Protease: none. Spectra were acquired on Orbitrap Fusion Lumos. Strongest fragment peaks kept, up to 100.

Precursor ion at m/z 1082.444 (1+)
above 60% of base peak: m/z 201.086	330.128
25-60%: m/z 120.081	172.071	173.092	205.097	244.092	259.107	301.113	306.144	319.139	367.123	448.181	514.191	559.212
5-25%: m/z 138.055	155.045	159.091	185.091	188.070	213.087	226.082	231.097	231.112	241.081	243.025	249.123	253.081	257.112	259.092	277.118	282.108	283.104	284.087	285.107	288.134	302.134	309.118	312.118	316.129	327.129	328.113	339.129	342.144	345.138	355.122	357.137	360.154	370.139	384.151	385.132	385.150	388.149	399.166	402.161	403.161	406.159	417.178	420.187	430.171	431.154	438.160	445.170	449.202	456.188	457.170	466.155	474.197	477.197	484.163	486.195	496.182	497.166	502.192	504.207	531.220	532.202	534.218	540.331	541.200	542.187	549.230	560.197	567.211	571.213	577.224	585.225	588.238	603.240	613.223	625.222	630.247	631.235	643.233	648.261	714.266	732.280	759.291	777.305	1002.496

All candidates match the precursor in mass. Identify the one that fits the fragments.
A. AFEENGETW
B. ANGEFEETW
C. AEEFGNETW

C. How many b and y ions match? 5 for A, 4 for B and 9 for C.

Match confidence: 0.99
Peaks accounted for: F immonium = 120.081; W immonium = 159.091; a2 = 173.092; b2 = 201.086; y1 = 205.097; GNE-H2O internal = 283.104; y2-H2O = 288.134; GNE internal = 301.113; a3 = 302.134; y2 = 306.144; FGN internal = 319.139; NET-H2O internal = 327.129; b3 = 330.128; NET internal = 345.138; EEF-H2O internal = 388.149; GNET internal = 402.161; EEF internal = 406.159; y3-H2O = 417.178; EFGN internal = 448.181; a4 = 449.202; b4 = 477.197; y4-H2O = 531.220; y4-NH3 = 532.202; b5 = 534.218; y4 = 549.230; y5-H2O = 588.238; b6-H2O = 630.247; b6-NH3 = 631.235; b6 = 648.261; b7-H2O = 759.291; b7 = 777.305